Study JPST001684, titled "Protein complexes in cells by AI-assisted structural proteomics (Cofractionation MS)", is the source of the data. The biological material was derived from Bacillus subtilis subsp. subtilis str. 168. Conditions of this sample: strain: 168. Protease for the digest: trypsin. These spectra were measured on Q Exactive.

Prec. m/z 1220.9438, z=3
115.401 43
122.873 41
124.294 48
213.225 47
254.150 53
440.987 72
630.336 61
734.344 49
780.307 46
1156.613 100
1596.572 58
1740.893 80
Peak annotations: 630.336 y5 | 1156.613 y10 | 1740.893 y16 | 734.344 b7 | 254.150 internal PGV
Putative peptide: SM[Oxidation]GITDLPGGFVLTGGQAAMPGVMSLAQDVLQNNVR
Assignment confidence: 55%
Runners-up: another sequence or form [45%]